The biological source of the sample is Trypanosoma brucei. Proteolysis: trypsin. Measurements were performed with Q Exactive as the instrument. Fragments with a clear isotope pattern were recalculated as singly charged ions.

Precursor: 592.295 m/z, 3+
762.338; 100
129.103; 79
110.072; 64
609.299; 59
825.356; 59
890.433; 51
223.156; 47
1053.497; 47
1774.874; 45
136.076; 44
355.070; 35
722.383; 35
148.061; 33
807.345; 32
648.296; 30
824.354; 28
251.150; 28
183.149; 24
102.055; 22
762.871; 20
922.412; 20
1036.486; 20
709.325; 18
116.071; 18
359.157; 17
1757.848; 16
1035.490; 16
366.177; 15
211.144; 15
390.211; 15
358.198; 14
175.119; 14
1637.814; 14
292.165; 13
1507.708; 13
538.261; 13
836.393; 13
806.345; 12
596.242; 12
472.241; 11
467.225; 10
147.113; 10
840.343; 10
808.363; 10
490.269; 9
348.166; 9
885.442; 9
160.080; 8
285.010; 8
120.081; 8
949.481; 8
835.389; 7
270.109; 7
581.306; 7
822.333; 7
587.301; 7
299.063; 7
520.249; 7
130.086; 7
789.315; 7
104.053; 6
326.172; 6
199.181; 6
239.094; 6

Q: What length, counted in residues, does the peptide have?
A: Number of residues: 16.

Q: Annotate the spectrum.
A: y1 (175.119); y4 (390.211); y6 (648.296); y7 (762.338); y8 (890.433); y9 (1053.497); y14(2+) (762.871); y15 (1637.814); b2 (251.150); b3 (366.177); b4 (467.225); b5 (538.261); b6 (609.299); b7 (722.383); b8 (885.442); y9-18 (1035.490); y14-17 (1507.708); b3-18 (348.166); b5-18 (520.249); a2 (223.156); a6 (581.306); parent (1774.874); internal-YK (292.165); internal-DTAA (359.157); immonium E (102.055); immonium H (110.072); immonium Y (136.076); y9-18+i (1036.486)

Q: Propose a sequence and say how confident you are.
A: HIDTAAIYKNEESAGR
Confidence: very strong

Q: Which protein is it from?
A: 9,11-endoperoxide prostaglandin H2 reductase (Q9GV41), residues 45 to 60.